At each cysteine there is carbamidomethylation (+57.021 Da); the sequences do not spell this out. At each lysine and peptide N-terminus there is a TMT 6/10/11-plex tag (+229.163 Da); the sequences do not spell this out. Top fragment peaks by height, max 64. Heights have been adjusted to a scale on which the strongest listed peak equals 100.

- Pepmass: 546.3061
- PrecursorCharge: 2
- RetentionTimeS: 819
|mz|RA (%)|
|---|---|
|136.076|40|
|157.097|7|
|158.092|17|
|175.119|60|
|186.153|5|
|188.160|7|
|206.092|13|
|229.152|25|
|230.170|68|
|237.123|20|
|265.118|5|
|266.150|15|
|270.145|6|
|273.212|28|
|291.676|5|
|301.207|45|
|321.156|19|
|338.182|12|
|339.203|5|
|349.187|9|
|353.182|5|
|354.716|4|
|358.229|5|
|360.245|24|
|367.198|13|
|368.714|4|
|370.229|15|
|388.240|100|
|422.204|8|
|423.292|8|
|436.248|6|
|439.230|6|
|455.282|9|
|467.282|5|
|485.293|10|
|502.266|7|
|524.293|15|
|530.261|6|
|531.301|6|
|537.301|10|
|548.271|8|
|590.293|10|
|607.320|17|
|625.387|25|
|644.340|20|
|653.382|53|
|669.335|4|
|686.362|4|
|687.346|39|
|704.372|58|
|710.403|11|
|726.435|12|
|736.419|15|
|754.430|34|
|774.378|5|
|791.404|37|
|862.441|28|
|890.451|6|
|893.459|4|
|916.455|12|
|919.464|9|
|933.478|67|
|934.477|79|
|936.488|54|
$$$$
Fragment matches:
136.076	imm(Y)
158.092	y1-NH3
175.119	y1
230.170	cleaved tag
237.123	int TY-CO
265.118	int TY
266.150	int PPA
270.145	int PAT
273.212	a1
301.207	b1
321.156	y2-NH3
338.182	y2
353.182	int SPPA
360.245	a2
367.198	int PPAT
370.229	b2-H2O
388.240	b2
422.204	y3-NH3
439.230	y3
467.282	b3-H2O
485.293	b3
530.261	int PPATY
537.301	prec-H2O 2+
590.293	y5-NH3
607.320	y5
625.387	a5
653.382	b5
686.362	y6-H2O
687.346	y6-NH3
704.372	y6
726.435	a6
736.419	b6-H2O
754.430	b6
774.378	y7-NH3
791.404	y7
Proposed peptides:
1) ASPPATYR	almost certain, 99%
Elemental formula: C46[13C]4H79N12[15N]O14
Error: +0.2 ppm
Share of listed intensity explained: 66%
Backbone bonds with an ion: 6 of 7
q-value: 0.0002
From protein: Contactin-2 (Cntn2, P22063)
Organism: Rattus norvegicus
Residues the ladder does not order: P4-A5

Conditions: The sample was prepared from Rattus norvegicus. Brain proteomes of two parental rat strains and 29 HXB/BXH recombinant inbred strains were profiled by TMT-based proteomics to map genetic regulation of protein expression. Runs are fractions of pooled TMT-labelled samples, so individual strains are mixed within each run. Digestion enzyme: trypsin. Acquisition: HCD on Orbitrap Fusion.